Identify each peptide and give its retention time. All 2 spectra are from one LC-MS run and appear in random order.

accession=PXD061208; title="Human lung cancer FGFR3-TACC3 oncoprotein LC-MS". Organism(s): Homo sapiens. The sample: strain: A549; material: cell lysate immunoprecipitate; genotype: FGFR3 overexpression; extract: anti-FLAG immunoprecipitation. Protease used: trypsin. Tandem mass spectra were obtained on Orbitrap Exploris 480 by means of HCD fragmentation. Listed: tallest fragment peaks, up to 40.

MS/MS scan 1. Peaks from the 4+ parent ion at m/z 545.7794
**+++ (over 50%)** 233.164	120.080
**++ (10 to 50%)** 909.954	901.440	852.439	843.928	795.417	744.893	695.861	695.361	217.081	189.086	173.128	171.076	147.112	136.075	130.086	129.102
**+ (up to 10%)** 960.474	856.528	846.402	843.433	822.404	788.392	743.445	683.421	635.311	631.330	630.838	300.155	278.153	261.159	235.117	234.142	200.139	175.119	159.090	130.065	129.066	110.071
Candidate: FITDNTVEERIVERAEMK
How sure: 99%
Other candidates: none found
Matched peaks:
- 120.080: imm(F)
- 129.102: y1-18
- 130.086: y1-17
- 147.112: y1
- 189.086: internal TD-28
- 217.081: internal TD
- 233.164: a2
- 261.159: b2
- 278.153: y2
- 630.838: y10^2
- 695.361: y11^2
- 695.861: y11^2 M+1
- 744.893: y12^2
- 795.417: y13^2
- 843.433: b14-17^2
- 843.928: y14-17^2
- 852.439: y14^2
- 901.440: y15-17^2
- 909.954: y15^2
- 960.474: y16^2
Elution time: 38.1 minutes

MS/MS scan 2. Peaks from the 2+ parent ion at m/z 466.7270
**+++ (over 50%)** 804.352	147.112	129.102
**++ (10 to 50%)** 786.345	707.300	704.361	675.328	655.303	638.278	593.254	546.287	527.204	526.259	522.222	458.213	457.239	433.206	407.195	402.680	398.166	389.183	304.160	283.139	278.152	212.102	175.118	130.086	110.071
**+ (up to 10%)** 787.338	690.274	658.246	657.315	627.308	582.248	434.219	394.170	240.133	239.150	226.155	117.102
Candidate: KPNADEMK
How sure: 99%
Other candidates: none found
Matched peaks:
- 129.102: y1-18
- 130.086: y1-17
- 147.112: y1
- 212.102: internal PN
- 226.155: b2
- 278.152: y2
- 283.139: internal PNA
- 389.183: y3-18
- 394.170: y7-17^2
- 398.166: internal PNAD
- 402.680: y7^2
- 407.195: y3
- 458.213: prec-17^2
- 522.222: y4
- 526.259: b5
- 527.204: internal PNADE
- 593.254: y5
- 627.308: a6
- 638.278: b6-17
- 655.303: b6
- 658.246: internal PNADEM
- 690.274: y6-17
- 707.300: y6
- 786.345: b7
- 804.352: y7
Elution time: 9.8 minutes